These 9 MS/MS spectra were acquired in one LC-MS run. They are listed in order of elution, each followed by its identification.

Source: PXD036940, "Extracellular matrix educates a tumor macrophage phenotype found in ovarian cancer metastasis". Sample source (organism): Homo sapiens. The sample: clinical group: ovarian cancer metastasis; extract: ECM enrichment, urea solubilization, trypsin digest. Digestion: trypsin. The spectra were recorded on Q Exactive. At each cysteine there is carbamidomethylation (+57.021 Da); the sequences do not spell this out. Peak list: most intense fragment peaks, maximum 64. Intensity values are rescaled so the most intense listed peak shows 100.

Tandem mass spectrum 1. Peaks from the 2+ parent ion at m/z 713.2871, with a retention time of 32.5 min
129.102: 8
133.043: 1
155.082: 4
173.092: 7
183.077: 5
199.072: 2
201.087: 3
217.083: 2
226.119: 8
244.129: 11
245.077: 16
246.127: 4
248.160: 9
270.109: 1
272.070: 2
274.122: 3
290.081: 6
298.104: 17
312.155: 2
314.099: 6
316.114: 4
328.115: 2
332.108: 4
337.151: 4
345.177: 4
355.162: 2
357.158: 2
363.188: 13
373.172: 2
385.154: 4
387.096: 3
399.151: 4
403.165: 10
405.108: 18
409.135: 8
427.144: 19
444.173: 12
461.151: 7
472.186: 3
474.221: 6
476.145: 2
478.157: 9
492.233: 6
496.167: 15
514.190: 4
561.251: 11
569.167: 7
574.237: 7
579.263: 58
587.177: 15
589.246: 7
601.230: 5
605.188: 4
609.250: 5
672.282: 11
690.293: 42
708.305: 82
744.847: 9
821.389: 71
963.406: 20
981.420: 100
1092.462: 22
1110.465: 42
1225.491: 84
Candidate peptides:
* EADECIESEDKT - almost certain, 99%
Calculated monoisotopic mass: 1424.5613 Da
Error: -1.2 ppm
Explained intensity: 85%
Protein: Olfactomedin-like protein 1 (OLFML1, Q6UWY5)
Termini: one end was not made by the enzyme
Peak labels:
981.420,y8
1225.491,y10
708.305,y6
821.389,y7
579.263,y5
690.293,y6-H2O
1110.465,y9
1092.462,y9-H2O
963.406,y8-H2O
427.144,b4-H2O
405.108,internal-DEC
298.104,b3-H2O
245.077,internal-DE
587.177,b5-H2O
363.188,y3
244.129,internal-DK
561.251,y5-H2O
403.165,internal-ECI
248.160,y2
461.151,internal-ESED
173.092,a2
314.099,internal-SED-H2O
474.221,y4-H2O
492.233,y4
290.081,internal-EC
183.077,b2-H2O
246.127,internal-CI-CO
605.188,b5
316.114,b3
385.154,internal-ECI-H2O
345.177,y3-H2O
332.108,internal-SED
387.096,internal-DEC-H2O
274.122,internal-CI
201.087,b2
217.083,internal-ES
272.070,internal-EC-H2O
476.145,internal-ADEC
355.162,internal-EDK-H2O
373.172,internal-EDK
199.072,internal-ES-H2O
133.043,C(cam) immonium

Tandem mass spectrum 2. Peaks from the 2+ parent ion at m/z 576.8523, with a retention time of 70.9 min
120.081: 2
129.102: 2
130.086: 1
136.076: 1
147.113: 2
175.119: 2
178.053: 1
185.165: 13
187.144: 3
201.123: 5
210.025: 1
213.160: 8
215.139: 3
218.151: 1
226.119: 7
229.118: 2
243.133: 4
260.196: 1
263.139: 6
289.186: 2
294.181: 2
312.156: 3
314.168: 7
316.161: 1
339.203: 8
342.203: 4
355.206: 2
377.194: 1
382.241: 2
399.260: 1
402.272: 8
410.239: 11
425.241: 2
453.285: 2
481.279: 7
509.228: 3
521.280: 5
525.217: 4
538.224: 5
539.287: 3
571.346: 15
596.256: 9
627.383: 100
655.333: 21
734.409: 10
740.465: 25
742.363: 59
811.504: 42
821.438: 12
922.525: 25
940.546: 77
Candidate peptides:
* VLEALPQIAAK - almost certain, 99%
Calculated monoisotopic mass: 1151.6914 Da
Error: -1.2 ppm
Explained intensity: 64%
Protein: Flotillin-2 (FLOT2, Q14254)
Termini: one end was not made by the enzyme
Peak labels:
627.383,y6
940.546,y9
811.504,y8
740.465,y7
185.165,a2
410.239,internal-ALPQ
734.409,b7-NH3
339.203,internal-LPQ
213.160,b2
402.272,y4
314.168,internal-LEA
226.119,internal-PQ
481.279,internal-PQIAA
201.123,y2-NH3
342.203,b3
243.133,internal-LE
215.139,internal-LE-CO
147.113,y1
289.186,y3
129.102,y1-H2O
130.086,y1-NH3
218.151,y2

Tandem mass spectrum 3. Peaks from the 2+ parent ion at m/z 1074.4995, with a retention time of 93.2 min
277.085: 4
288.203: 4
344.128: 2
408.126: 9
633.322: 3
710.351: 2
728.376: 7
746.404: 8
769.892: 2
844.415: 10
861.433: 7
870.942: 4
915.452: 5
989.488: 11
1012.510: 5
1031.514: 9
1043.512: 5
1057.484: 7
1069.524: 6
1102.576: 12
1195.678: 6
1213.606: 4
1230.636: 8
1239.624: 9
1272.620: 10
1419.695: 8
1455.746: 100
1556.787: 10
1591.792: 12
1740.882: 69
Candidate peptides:
* M(+15.99)EMPSTPQQLQN(+0.98)LTEDIR - highly likely, 85%
* MEM(+15.99)PSTPQQLQN(+0.98)LTEDIR - less likely, 15%
The fragments leave the site open.
Calculated monoisotopic mass: 2146.9875 Da
Error: -1.4 ppm
Explained intensity: 74%
Protein: Laminin subunit beta-1 (LAMB1, P07942)
Peak labels for the first candidate:
1455.746,y12
1740.882,y15
1102.576,y9
989.488,y8
1556.787,y13
408.126,b3
746.404,y6
1230.636,y10
861.433,y7
728.376,y12^2+
288.203,y2
277.085,b2
1213.606,y10-NH3
870.942,y15^2+
633.322,y5
769.892,y13-H2O^2+
344.128,b3-CH4SO
710.351,internal-PQQLQN(+0.98)

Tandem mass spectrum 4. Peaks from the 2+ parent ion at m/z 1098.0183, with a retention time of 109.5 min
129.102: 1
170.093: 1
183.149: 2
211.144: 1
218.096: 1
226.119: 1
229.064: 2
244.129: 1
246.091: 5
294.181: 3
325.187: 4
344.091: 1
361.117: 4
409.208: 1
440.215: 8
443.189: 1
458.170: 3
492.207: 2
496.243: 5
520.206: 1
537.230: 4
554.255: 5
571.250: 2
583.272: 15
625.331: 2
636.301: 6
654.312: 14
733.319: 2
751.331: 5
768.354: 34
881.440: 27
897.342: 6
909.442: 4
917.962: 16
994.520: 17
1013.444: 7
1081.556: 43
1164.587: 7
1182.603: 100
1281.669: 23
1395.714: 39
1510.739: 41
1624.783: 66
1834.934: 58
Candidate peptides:
* NMDPLNDNVTSLLNASSDKF - almost certain, 99%
Calculated monoisotopic mass: 2194.0212 Da
Error: +0.4 ppm
Explained intensity: 98%
Protein: Myosin-11 (MYH11, P35749)
Termini: one end was not made by the enzyme
Peak labels:
1182.603,y11
1624.783,y15
1834.934,y17
1081.556,y10
1510.739,y14
1395.714,y13
768.354,y7
881.440,y8
1281.669,y12
994.520,y9
917.962,y17^2+
583.272,y5
654.312,y6
440.215,internal-DPLN
1013.444,b9
1164.587,y11-H2O
897.342,b8-NH3
636.301,y6-H2O
554.255,internal-PLNDN
496.243,y4
751.331,y7-NH3
246.091,b2
325.187,internal-PLN
361.117,b3
909.442,y17-NH3^2+
294.181,y2
458.170,b4
229.064,b2-NH3
183.149,internal-PL-CO
571.250,b5
443.189,internal-NDNV
244.129,internal-DK
409.208,y3
344.091,b3-NH3
218.096,a2
211.144,internal-PL

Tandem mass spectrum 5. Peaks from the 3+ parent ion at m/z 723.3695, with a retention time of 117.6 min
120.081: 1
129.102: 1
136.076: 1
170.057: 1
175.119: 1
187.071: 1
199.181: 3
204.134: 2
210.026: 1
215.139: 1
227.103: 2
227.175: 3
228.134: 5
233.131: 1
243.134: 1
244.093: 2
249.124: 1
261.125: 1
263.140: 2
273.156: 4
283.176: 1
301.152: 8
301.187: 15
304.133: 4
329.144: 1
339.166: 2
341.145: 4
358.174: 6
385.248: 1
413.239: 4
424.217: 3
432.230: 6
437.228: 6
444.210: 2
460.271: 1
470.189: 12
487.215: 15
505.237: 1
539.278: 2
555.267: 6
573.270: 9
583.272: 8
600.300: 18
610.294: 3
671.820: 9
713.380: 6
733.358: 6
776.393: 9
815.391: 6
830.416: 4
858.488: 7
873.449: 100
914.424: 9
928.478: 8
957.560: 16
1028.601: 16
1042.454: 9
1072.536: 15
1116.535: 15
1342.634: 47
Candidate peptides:
* (+43.01)-SGLGELILPENEPGSSIMPGK - highly likely, 85%
* none of these - less likely, 15%
Calculated monoisotopic mass: 2167.0831 Da
Error: +1.7 ppm
Explained intensity: 70%
Protein: Fumarate hydratase, mitochondrial (FH, P07954)
Peak labels:
873.449,y9
1342.634,y13
600.300,b6
301.187,y3
487.215,b5
1116.535,y11
470.189,internal-PENE
671.820,y13^2+
776.393,y8
573.270,internal-PGSSIM
301.152,b3
358.174,b4
713.380,b7
437.228,y9^2+
432.230,y4
228.134,internal-GLG
413.239,internal-LGEL
273.156,y5^2+
341.145,internal-PEN
227.175,internal-LI
199.181,internal-LI-CO
244.093,internal-EN
227.103,internal-PE
204.134,y2
243.134,internal-EL
283.176,y3-H2O
129.102,y1-H2O
329.144,internal-PGSS
170.057,b2-H2O
187.071,internal-GE
215.139,internal-EL-CO

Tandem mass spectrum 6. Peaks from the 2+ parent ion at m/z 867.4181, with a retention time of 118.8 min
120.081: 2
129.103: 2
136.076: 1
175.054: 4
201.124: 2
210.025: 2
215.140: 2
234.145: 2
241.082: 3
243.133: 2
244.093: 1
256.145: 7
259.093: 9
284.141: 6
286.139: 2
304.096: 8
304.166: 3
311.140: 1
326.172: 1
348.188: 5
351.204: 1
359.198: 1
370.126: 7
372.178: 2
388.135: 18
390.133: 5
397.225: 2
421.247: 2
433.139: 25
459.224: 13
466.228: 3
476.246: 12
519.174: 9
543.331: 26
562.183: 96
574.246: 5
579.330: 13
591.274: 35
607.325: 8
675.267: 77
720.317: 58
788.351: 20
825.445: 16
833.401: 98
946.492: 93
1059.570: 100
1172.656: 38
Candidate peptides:
* (+43.01)-MEEEILLLEDQNSK - highly likely, 90%
Calculated monoisotopic mass: 1732.8189 Da
Error: +1.6 ppm
Explained intensity: 87%
Protein: Myosin-10 (MYH10, P35580)
Peak labels:
1059.570,y9
833.401,y7
562.183,b4
946.492,y8
675.267,b5
720.317,y6
1172.656,y10
591.274,y5
433.139,b3
788.351,b6
388.135,internal-EEE
459.224,y4-NH3
476.246,y4
259.093,internal-EE
304.096,b2
370.126,internal-EEE-H2O
574.246,y5-NH3
348.188,y3
175.054,b1
241.082,internal-EE-H2O
372.178,internal-EEI
215.140,internal-EI-CO
234.145,y2
243.133,internal-EI
129.103,y1-H2O
244.093,internal-DQ

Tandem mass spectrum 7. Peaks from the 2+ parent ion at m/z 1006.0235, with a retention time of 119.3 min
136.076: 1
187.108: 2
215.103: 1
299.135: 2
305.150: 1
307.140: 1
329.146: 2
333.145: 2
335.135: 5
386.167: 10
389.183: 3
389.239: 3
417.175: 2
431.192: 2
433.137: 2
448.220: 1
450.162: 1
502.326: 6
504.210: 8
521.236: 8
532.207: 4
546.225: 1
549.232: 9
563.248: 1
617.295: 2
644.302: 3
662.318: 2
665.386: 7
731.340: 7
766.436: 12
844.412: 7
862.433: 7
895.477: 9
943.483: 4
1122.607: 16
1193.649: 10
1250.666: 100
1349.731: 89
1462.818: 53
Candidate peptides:
* DVNGYIVGANIETYLLEK - almost certain, 99%
Calculated monoisotopic mass: 2010.0310 Da
Error: +0.7 ppm
Explained intensity: 87%
Protein: Myosin-9 (MYH9, P35579)
Termini: one end was not made by the enzyme
Peak labels:
1250.666,y11
1349.731,y12
1462.818,y13
1122.607,y9
766.436,y6
386.167,b4
1193.649,y10
895.477,y7
549.232,b5
521.236,a5
665.386,y5
502.326,y4
335.135,internal-NGY
532.207,b5-NH3
644.302,b6-H2O
389.239,y3
662.318,b6
187.108,a2
329.146,b3
215.103,b2
448.220,internal-NGYI
136.076,Y immonium

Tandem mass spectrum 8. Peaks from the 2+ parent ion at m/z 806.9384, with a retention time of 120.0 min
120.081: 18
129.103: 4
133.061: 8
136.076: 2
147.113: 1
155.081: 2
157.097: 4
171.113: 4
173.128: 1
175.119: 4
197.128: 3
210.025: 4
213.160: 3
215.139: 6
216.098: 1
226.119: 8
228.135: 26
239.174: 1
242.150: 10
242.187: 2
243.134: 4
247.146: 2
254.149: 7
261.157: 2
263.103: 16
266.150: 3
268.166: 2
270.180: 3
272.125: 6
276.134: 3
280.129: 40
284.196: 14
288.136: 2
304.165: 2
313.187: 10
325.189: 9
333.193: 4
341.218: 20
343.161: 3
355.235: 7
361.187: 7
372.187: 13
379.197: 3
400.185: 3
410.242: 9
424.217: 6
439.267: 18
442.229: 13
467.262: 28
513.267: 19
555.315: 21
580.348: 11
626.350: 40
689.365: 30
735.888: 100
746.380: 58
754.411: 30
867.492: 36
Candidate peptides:
* GLIAEAAQLGPVGGVFN - almost certain, 99%
Calculated monoisotopic mass: 1611.8621 Da
Error: +0.1 ppm
Explained intensity: 55%
Protein: Fatty acid synthase (FASN, P49327)
Termini: one end was not made by the enzyme
Peak labels:
746.380,y8
280.129,y2
626.350,b7
867.492,b9
754.411,b8
689.365,y7
555.315,b6
120.081,F immonium
263.103,y2-NH3
284.196,b3
313.187,internal-AQL
242.150,internal-QL
410.242,internal-PVGGV
133.061,y1
361.187,y3-H2O
355.235,b4
254.149,internal-GPV
272.125,internal-AEA
129.103,internal-VG-CO
157.097,internal-VG
171.113,b2
400.185,internal-EAAQ
197.128,internal-PV
379.197,y3
343.161,internal-AEAA
304.165,internal-GVF
155.081,internal-GP
268.166,internal-LGP
247.146,internal-VF

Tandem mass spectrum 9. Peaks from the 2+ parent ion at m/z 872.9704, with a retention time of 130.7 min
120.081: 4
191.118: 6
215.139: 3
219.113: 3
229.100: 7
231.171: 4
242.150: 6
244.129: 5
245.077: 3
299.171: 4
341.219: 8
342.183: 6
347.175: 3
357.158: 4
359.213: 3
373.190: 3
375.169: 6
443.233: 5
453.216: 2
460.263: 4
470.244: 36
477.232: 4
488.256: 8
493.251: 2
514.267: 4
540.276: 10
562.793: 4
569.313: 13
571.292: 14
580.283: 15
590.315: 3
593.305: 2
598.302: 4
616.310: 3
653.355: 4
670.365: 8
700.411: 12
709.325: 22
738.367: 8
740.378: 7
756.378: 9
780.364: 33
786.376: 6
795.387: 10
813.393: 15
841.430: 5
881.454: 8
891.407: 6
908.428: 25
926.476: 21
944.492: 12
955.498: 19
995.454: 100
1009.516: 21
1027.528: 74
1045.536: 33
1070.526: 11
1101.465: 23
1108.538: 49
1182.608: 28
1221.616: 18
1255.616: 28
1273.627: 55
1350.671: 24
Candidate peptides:
* SVGMIAGGTGITPMLQVI - highly likely, 90%
Calculated monoisotopic mass: 1743.9263 Da
Error: -0.0 ppm
Explained intensity: 42%
Protein: NADH-cytochrome b5 reductase 3 (CYB5R3, P00387)
Termini: one end was not made by the enzyme
Peak labels:
1027.528,b12-H2O
1273.627,b14
470.244,b5-H2O
1045.536,b12
1255.616,b14-H2O
926.476,b11-H2O
813.393,b10-H2O
569.313,internal-PMLQV
944.492,b11
700.411,y6
756.378,b9-H2O
341.219,y3-H2O
488.256,b5
242.150,internal-IAG
342.183,internal-PML
375.169,b4
244.129,b3
443.233,internal-ITPM
460.263,a5
357.158,b4-H2O
299.171,internal-IAGG
598.302,b7-H2O
231.171,y2
347.175,a4
373.190,internal-MLQ
616.310,b7